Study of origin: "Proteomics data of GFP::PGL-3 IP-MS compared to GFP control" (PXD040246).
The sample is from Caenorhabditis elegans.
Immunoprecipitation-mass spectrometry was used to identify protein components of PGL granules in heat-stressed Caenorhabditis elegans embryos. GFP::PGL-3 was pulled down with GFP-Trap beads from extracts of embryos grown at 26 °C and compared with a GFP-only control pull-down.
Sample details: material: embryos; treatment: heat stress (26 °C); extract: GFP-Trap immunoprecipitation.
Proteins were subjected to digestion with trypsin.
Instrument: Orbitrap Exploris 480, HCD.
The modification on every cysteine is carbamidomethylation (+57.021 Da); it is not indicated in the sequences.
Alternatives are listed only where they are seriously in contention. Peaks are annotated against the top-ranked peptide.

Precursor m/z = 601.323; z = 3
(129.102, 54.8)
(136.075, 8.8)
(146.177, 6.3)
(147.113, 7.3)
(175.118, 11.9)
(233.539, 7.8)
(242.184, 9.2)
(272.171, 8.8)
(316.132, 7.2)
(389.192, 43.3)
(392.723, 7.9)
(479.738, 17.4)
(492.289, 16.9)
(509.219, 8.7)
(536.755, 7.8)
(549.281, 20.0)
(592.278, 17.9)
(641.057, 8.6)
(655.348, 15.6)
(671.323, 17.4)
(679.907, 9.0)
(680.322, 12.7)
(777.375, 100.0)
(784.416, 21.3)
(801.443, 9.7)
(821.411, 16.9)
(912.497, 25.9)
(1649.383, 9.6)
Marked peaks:
147.11	y1
549.28	y5
680.32	y6
777.38	y7
389.19	y7²⁺
242.18	b2
392.72	b7²⁺
912.50	b8
129.10	y1-H2O
316.13	int PMS
Call: IKPQM(ox)VAQIPMSSIDK
How sure: 90%
Modified residues: oxidation on M5; Calculated monoisotopic mass: 1800.9478 Da; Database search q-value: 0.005; Protein match: FACT complex subunit spt-16 (spt-16, Q9N5R9); Species: Caenorhabditis elegans; Neutral mass: 1800.947 Da